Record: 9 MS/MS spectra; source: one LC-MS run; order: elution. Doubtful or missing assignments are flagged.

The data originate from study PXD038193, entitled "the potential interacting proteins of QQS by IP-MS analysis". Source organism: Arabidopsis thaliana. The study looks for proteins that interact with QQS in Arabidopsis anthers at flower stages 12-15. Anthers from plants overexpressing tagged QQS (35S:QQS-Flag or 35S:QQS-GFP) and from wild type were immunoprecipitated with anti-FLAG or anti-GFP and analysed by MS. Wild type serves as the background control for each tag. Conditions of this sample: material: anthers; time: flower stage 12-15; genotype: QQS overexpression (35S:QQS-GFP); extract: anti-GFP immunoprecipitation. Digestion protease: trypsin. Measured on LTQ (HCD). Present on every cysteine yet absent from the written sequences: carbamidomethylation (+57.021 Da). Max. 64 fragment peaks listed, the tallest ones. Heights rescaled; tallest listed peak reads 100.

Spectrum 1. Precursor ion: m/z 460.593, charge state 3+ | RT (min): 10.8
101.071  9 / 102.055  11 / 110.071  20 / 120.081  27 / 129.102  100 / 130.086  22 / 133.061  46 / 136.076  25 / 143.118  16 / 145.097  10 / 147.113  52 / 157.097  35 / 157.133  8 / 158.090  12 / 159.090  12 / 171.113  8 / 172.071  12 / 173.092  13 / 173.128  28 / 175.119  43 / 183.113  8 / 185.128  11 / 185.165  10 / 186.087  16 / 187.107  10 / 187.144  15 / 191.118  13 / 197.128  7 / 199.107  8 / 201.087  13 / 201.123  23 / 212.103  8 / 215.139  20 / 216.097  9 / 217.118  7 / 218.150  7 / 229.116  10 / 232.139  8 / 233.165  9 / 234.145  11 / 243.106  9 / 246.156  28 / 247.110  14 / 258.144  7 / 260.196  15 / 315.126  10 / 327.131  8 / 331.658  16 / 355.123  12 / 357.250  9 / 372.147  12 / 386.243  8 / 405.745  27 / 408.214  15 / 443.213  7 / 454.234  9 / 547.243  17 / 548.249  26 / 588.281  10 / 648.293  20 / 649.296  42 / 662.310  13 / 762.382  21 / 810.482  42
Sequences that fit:
* VGNAEVPNNKPLK, probability 0.90
Peak assignments:
- y1 +K, 147.113
- y2 +L, 260.196
- y3 +P, 357.250
- y7, 810.482
- y7 2+, 405.745
- b2 +VG, 157.097
- y1-NH3, 130.086
- a2, 129.102
- immonium E, 102.055

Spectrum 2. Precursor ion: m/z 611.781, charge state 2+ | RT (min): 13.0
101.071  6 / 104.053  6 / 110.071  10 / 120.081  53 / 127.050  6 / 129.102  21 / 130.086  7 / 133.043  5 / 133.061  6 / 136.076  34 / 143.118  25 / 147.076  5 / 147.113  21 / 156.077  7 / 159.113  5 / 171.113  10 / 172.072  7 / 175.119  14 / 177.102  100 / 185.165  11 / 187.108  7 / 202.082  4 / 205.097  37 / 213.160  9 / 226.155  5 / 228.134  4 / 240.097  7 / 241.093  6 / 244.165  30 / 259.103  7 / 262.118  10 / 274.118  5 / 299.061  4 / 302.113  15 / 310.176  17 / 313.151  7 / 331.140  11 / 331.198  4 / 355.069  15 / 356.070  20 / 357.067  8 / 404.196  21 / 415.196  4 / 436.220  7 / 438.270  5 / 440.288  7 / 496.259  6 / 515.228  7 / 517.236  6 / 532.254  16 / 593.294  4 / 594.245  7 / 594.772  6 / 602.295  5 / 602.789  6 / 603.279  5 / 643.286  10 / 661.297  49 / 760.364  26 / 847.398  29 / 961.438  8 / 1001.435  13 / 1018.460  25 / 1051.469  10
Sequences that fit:
* GFGNSVEQCPK, probability 0.99
Peak assignments:
- y1 +K, 147.113
- y2 +P, 244.165
- y3 +C, 404.196
- y4 +Q, 532.254
- y5 +E, 661.297
- y6 +V, 760.364
- y7 +S, 847.398
- y8 +N, 961.438
- y9 +G, 1018.460
- b2 +GF, 205.097
- b3 +G, 262.118
- y1-H2O, 129.102
- y1-NH3, 130.086
- y2-H2O, 226.155
- y4-NH3, 515.228
- y5-H2O, 643.286
- y7-H2O 2+, 415.196
- y9-NH3, 1001.435
- a2, 177.102
- int(SV-CO), 159.113
- int(GN), 172.072
- int(SV), 187.108
- int(NS), 202.082
- int(GNS-H2O), 241.093
- int(GNS), 259.103
- immonium Q, 101.071
- immonium F, 120.081
- immonium C(cam), 133.043

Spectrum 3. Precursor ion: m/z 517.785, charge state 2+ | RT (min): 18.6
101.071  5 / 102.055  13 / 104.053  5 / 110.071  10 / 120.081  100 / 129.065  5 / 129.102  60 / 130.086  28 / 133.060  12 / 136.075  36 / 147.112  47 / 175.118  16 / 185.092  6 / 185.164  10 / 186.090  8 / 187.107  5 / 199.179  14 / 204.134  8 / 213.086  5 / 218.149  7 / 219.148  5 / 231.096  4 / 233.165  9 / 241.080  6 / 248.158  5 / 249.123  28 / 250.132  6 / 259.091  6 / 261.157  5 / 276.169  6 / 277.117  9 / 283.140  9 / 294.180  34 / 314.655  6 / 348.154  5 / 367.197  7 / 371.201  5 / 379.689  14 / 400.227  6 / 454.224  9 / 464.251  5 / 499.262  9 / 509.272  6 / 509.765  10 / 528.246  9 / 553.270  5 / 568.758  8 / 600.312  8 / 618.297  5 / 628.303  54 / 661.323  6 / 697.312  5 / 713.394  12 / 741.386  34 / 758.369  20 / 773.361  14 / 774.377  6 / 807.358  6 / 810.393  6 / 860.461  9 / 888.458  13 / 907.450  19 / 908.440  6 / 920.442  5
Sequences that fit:
* RDVQEIFK, probability 0.98
Peak assignments:
- y1 +K, 147.112
- y2 +F, 294.180
- b3 +RDV, 371.201
- b4 +Q, 499.262
- b4 2+, 250.132
- b5 +E, 628.303
- b5 2+, 314.655
- b6 +I, 741.386
- b7 +F, 888.458
- y1-H2O, 129.102
- y1-NH3, 130.086
- y2-H2O, 276.169
- a5, 600.312
- a6, 713.394
- a7, 860.461
- parent-NH3 2+, 509.272
- int(IF-CO), 233.165
- int(IF), 261.157
- immonium Q, 101.071
- immonium E, 102.055
- immonium F, 120.081

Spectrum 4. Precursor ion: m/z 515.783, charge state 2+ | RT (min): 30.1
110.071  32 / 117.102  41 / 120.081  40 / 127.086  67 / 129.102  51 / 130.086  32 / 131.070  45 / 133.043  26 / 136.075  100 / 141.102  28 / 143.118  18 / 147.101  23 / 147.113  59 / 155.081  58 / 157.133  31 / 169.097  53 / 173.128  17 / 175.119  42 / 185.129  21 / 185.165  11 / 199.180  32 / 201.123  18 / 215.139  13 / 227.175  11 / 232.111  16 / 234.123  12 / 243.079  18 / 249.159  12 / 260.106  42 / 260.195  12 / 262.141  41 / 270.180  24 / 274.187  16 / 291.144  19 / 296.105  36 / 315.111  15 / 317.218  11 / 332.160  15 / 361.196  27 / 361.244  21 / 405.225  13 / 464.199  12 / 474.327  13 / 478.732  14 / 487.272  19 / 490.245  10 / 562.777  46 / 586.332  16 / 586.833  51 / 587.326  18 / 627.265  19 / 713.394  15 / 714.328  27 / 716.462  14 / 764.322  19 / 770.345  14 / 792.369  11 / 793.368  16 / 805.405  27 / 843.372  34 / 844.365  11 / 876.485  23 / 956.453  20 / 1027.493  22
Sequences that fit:
* GPCEIITLK, probability 0.99
Peak assignments:
- y1 +K, 147.113
- y2 +L, 260.195
- y3 +T, 361.244
- y4 +I, 474.327
- y7 +CEI, 876.485
- y8 2+ +P, 487.272
- b2 +GP, 155.081
- b3 +C, 315.111
- y1-H2O, 129.102
- y1-NH3, 130.086
- a2, 127.086
- immonium C(cam), 133.043
Likely also present: VCYPAIESHEWR (3+, m/z 516.24): y1 175.119, b2 260.106, y2 361.196, y5 714.328, y6 843.372, y7 956.453, y8 1027.493

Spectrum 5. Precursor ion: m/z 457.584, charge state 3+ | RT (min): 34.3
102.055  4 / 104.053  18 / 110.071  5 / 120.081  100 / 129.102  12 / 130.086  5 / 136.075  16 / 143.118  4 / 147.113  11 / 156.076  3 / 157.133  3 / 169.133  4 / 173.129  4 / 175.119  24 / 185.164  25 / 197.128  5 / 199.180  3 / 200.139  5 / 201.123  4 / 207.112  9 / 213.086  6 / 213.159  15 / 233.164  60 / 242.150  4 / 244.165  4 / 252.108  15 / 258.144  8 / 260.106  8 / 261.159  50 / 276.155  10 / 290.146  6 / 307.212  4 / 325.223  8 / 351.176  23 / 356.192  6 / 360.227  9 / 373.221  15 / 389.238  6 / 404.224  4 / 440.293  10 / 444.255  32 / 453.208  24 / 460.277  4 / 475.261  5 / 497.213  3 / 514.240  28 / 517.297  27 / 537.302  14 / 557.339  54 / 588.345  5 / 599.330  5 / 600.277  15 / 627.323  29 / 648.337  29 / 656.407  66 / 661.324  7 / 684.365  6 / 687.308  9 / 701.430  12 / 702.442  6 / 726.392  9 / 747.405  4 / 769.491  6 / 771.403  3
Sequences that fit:
* NLGQLAIGEASAAR, probability 0.90
Peak assignments:
- y1 +R, 175.119
- y4 +SAA, 404.224
- y5 +A, 475.261
- y7 +GE, 661.324
- a2, 200.139
- immonium E, 102.055
Likely also present: NHVYLVMGAIEK (3+, m/z 458.58): y1 147.113, b2 252.108, y2 276.155, b3 351.176, y3 389.238, y4 460.277, b4 514.240, y5 517.297, b5 627.323, y6 648.337, b6 726.392, y7 747.405

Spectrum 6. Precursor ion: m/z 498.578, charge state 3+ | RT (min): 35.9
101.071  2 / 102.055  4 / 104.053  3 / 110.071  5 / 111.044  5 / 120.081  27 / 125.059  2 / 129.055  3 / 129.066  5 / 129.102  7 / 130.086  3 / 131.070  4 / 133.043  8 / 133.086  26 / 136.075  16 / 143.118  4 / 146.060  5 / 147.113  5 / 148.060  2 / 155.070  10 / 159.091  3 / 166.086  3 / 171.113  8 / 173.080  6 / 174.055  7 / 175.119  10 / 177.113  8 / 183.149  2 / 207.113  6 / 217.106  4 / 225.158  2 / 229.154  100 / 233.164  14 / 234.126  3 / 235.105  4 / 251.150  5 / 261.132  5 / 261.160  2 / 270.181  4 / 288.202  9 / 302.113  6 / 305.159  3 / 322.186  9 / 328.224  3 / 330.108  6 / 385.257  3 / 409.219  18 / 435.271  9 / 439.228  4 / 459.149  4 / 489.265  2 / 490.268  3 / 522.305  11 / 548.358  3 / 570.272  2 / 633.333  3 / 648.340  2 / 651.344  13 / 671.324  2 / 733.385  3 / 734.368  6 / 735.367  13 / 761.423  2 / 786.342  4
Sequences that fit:
* HLAILCDTMTYR, probability 0.90
Peak assignments:
- y1 +R, 175.119
- y3 +TY, 439.228
- y4 +M, 570.272
- y6 +DT, 786.342
- b2 +HL, 251.150
- b3 +A, 322.186
- b4 +I, 435.271
- b5 +L, 548.358
- immonium M, 104.053
- immonium H, 110.071
- immonium C(cam), 133.043
- immonium Y, 136.075

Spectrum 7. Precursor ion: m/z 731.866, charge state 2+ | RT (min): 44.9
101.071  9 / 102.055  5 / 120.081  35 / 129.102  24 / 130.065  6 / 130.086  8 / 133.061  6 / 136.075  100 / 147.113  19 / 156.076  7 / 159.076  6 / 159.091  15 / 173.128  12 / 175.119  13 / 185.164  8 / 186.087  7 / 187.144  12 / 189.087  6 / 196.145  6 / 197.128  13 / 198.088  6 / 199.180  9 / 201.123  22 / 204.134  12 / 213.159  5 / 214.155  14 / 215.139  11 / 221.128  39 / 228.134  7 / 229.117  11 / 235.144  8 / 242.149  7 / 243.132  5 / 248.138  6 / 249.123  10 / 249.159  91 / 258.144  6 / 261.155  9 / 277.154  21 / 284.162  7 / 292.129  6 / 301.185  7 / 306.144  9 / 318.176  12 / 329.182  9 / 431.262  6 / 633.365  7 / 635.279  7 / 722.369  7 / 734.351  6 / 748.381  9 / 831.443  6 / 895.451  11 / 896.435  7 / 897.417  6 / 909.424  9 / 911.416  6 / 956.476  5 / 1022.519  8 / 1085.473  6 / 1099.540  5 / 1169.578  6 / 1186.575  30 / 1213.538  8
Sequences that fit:
* YISGFFDTTIGNK, probability 0.99
Peak assignments:
- y1 +K, 147.113
- y2 +N, 261.155
- y3 +G, 318.176
- y4 +I, 431.262
- y7 +DTT, 748.381
- y8 +F, 895.451
- y10 +GF, 1099.540
- y11 +S, 1186.575
- b2 +YI, 277.154
- y1-H2O, 129.102
- y1-NH3, 130.086
- a2, 249.159
- int(IS-CO), 173.128
- int(TI-CO), 187.144
- int(TI-H2O), 197.128
- int(IS), 201.123
- int(TI), 215.139
- int(ISG), 258.144
- int(SGF), 292.129
- immonium F, 120.081
- immonium Y, 136.075

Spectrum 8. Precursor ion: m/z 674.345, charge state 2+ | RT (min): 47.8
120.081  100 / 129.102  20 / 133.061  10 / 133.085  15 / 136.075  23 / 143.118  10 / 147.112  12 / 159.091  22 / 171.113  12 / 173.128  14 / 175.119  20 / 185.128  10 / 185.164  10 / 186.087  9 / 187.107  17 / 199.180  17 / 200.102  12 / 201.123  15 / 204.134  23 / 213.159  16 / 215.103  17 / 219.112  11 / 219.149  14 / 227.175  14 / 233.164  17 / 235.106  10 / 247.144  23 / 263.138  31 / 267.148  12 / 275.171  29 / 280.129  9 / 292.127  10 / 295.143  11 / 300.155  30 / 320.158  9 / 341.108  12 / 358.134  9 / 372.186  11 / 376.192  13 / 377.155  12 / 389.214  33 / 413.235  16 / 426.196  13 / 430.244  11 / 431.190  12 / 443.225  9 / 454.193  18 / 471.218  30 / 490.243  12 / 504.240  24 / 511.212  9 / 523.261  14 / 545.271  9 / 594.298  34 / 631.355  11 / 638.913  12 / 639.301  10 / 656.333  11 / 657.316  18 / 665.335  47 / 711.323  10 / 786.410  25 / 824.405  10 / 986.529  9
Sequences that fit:
* DVFSIIQDTPGR, probability 0.90
Peak assignments:
- y1 +R, 175.119
- y4 +TPG, 430.244
- y5 +D, 545.271
- y7 +IQ, 786.410
- y9 +SI, 986.529
- b2 +DV, 215.103
- b4-H2O, 431.190
- a2, 187.107
- parent-H2O 2+, 665.335
- immonium F, 120.081

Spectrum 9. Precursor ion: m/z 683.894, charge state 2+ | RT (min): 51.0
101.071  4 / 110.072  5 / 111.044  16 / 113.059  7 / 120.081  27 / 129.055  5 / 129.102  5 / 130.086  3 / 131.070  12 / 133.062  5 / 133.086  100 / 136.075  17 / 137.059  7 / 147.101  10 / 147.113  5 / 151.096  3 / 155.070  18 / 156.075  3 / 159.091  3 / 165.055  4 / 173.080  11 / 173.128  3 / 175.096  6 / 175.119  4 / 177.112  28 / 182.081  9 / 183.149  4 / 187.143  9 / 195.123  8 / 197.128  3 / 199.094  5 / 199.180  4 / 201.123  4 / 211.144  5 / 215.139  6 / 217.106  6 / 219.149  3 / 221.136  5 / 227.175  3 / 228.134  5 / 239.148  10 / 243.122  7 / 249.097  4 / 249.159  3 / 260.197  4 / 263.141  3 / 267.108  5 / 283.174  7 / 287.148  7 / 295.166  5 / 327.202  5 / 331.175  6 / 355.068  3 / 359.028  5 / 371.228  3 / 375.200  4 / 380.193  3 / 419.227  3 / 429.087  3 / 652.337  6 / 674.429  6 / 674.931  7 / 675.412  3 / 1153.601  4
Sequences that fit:
* EHLLIVCELLK, probability 0.55
Peak assignments:
- y1 +K, 147.113
- y2 +L, 260.197
- b2 +EH, 267.108
- b3 +L, 380.193
- y1-H2O, 129.102
- y1-NH3, 130.086
- b2-H2O, 249.097
- immonium H, 110.072